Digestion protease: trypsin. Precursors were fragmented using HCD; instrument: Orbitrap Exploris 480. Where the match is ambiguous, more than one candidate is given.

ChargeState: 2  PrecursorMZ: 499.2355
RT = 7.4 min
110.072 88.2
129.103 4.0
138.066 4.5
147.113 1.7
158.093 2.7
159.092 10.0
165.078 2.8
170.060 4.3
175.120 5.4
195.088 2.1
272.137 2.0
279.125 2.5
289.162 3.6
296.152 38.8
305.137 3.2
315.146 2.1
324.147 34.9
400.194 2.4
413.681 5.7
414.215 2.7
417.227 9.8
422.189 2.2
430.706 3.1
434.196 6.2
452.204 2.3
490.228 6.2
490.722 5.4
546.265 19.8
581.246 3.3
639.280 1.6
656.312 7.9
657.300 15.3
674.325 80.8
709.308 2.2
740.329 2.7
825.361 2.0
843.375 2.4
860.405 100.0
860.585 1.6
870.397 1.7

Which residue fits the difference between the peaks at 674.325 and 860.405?
Spacing 186.080 -> tryptophan (W), residue mass 186.079.

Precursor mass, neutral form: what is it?
996.456 Da, found by subtracting 1.00728 from the m/z and multiplying the difference by 2.

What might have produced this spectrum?
HWQEQGGR
P(correct): 0.99
Other candidates: none

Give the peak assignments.
175.120 is y1 | 289.162 is y3 | 417.227 is y4 | 546.265 is y5 | 674.325 is y6 | 860.405 is y7 | 430.706 is y7²⁺ | 324.147 is b2 | 452.204 is b3 | 581.246 is b4 | 709.308 is b5 | 158.093 is y1-NH3 | 272.137 is y3-NH3 | 400.194 is y4-NH3 | 656.312 is y6-H2O | 657.300 is y6-NH3 | 843.375 is y7-NH3 | 422.189 is y7-NH3²⁺ | 434.196 is b3-H2O | 296.152 is a2 | 490.228 is precursor-H2O²⁺ | 490.722 is precursor-NH3²⁺ | 315.146 is WQ internal | 110.072 is immonium H | 159.092 is immonium W

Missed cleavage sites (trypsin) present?
Missed sites: 0.

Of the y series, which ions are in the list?
y1, y3, y4, y5, y6 and y7.

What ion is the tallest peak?
m/z 860.405 = y7; the last 7 residues (WQEQGGR), charge 1+.